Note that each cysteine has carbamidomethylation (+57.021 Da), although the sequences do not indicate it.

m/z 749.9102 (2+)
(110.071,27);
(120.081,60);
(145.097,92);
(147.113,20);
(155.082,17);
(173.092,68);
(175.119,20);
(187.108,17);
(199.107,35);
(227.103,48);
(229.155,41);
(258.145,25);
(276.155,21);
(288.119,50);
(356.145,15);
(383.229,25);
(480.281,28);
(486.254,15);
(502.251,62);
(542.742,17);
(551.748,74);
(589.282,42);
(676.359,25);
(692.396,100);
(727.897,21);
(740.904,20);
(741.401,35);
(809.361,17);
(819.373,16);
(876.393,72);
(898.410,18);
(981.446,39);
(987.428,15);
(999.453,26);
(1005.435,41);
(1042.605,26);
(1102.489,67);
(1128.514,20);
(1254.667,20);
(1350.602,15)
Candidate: DRGQPFVTPIGVGR, probability 0.60 or other, probability 0.40
Precursor neutral mass: 1497.806 Da
Fragment assignments: 692.396 (y13^2), 120.081 (F immonium), 741.401 (prec-NH3^2), 1042.605 (y10), 740.904 (prec-H2O^2), 175.119 (y1)
Probable co-eluting peptide: TADVTCHLTFPEGTESPEEK, 3+, precursor 750.01. Ions: 147.113 (y1), 173.092 (b2), 276.155 (y2), 288.119 (b3), 502.251 (y4), 589.282 (y5), 819.373 (y7), 876.393 (y8), 898.410 (b8), 999.453 (b9), 1005.435 (y9), 1102.489 (y10), 1350.602 (y12)

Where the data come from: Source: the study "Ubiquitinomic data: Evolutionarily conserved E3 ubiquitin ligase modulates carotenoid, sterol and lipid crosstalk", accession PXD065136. Species of origin: Phaffia rhodozyma. Conditions of this sample: strain: CBS 6938; genotype: wild type; material: cells; time: 12 h culture; extract: K-ε-GG ubiquitin remnant peptide enrichment. Proteins were proteolysed with trypsin. Note that the data were acquired on Q Exactive HF-X with HCD fragmentation.